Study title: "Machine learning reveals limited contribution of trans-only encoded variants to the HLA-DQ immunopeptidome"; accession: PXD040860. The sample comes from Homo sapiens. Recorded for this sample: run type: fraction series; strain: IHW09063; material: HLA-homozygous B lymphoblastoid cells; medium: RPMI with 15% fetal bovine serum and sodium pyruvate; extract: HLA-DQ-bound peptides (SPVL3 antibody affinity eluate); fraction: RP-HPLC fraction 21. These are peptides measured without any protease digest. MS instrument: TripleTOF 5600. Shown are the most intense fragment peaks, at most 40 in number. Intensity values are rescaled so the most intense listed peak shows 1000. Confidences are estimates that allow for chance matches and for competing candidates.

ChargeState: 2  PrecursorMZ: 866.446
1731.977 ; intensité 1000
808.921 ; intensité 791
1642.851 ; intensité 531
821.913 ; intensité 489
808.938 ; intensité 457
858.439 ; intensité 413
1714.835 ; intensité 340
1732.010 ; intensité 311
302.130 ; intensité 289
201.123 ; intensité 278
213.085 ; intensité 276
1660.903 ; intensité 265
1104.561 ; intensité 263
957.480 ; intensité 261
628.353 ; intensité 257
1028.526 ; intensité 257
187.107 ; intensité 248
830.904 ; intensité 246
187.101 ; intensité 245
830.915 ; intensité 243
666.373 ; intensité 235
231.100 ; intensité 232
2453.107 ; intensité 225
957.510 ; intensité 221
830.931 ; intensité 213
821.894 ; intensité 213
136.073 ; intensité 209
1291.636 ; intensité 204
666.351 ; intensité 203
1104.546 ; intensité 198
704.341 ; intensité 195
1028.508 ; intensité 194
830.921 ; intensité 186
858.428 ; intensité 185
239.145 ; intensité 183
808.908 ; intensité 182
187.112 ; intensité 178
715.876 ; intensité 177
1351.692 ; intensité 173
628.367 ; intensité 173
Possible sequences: {"DVGEFRAVTELGRPDA": 0.99}
Elemental formula: C74H118N22O26; Theoretical neutral mass: 1730.8588 Da; Matched intensity: 38%; Bond coverage: 8 of 15; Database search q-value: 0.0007; Protein: HLA class II histocompatibility antigen, DRB1 beta chain (HLA-DRB1, P01911); Protein positions: 72-87; Organism: Homo sapiens
Peak labels:
808.921 → y(15)++
1642.851 → b(15)+
821.913 → b(15)++
302.130 → y(3)+
957.480 → b(9)-H2O+
628.353 → y(6)+
1028.526 → y(10)+
187.107 → a(2)+
957.510 → y(9)+
666.351 → y(12)++
1104.546 → b(10)+
704.341 → b(6)+
858.428 → y(8)+
715.876 → b(13)++